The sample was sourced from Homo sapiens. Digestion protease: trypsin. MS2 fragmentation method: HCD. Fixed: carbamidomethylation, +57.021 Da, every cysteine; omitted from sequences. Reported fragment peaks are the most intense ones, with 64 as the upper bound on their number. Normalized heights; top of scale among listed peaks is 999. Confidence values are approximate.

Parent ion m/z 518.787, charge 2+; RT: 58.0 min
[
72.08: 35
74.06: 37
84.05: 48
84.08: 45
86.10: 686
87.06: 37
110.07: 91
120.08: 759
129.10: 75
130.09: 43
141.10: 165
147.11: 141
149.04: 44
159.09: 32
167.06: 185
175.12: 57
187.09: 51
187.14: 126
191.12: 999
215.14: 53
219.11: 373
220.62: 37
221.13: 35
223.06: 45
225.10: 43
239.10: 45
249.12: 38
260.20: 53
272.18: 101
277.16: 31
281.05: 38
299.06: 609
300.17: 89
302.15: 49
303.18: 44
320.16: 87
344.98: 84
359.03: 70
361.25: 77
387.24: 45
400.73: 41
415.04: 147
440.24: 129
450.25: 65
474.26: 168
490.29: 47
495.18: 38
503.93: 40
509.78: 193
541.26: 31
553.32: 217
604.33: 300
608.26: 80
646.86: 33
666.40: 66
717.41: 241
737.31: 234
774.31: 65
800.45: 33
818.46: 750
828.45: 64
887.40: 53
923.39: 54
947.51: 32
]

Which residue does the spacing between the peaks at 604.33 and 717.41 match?
The step is 113.08; leucine or isoleucine (L/I) has residue mass 113.08 and matches it.

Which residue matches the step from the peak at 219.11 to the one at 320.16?
The step is 101.05; threonine (T) has residue mass 101.05 and matches it.

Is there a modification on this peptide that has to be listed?
The answer is no.

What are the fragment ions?
147.11  y1 +K
260.20  y2 +L
361.25  y3 +T
490.29  y4 +E
604.33  y5 +N
717.41  y6 +L
818.46  y7 +T
219.11  b2 +AF
320.16  b3 +T
129.10  y1-H2O
130.09  y1-NH3
800.45  y7-H2O
400.73  y7-H2O²⁺
947.51  y8-H2O
474.26  y8-H2O²⁺
302.15  b3-H2O
191.12  a2
509.78  precursor-H2O²⁺
187.14  internal TL-CO
215.14  internal TL
221.13  internal FT-CO
249.12  internal FT
74.06  imm. T
84.05  imm. E-H2O
84.08  imm. K-NH3
86.10  imm. L/I
87.06  imm. N
120.08  imm. F

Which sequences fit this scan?
AFTLNETLK
Posterior probability: 0.99

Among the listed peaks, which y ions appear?
y1, y2, y3, y4, y5, y6 and y7.

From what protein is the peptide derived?
Zinc finger and BTB domain-containing protein 38 (ZBTB38, Q8NAP3), residues 1074 to 1082.

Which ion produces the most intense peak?
The ion at m/z 191.12 is a2, corresponding to the first 2 residues (AF), charge 1+, minus CO.

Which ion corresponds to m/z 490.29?
The signal at m/z 490.29 is annotated y4: the last 4 residues (ETLK), charge 1+.